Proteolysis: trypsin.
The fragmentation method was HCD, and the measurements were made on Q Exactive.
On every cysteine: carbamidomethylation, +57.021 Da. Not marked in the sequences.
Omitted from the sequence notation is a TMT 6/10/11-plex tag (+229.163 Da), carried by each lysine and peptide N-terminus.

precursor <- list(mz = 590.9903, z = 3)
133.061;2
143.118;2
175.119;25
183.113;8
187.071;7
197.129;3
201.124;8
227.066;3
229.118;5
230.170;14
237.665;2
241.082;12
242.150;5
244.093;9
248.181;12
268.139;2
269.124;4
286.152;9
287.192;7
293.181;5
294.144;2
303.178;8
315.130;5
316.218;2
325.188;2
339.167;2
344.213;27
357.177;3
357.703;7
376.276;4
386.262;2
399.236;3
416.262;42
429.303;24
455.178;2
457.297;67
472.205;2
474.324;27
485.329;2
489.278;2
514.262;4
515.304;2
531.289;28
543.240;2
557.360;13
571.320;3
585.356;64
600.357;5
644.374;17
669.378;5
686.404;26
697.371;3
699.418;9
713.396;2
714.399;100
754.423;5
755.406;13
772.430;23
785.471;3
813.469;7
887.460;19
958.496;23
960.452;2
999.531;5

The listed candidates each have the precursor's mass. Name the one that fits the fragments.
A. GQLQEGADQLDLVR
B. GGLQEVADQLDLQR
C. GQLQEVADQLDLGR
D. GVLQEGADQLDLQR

B
Matches (b and y ions) = 2 for A, 15 for B, 3 for C and 12 for D.

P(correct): 99%
Matched peaks: 714.399 (b5), 457.297 (b3), 585.356 (b4), 416.262 (y3), 531.289 (y4), 344.213 (b2), 686.404 (a5), 175.119 (y1), 429.303 (a3), 958.496 (y8), 772.430 (y6), 887.460 (y7), 644.374 (y5), 230.170 (intact tag), 755.406 (y6-NH3), 557.360 (a4), 286.152 (y2-NH3), 244.093 (int(DQ)), 303.178 (y2), 201.124 (int(EV-CO)), 813.469 (b6), 187.071 (int(AD)), 287.192 (b1), 999.531 (b8), 754.423 (y6-H2O), 242.150 (int(LQ)), 229.118 (int(EV)), 315.130 (int(ADQ)), 514.262 (y4-NH3), 785.471 (a6), 697.371 (b5-NH3), 357.177 (int(QEV)), 399.236 (y3-NH3), 472.205 (int(DQLD)), 339.167 (int(QEV-H2O)), 316.218 (a2)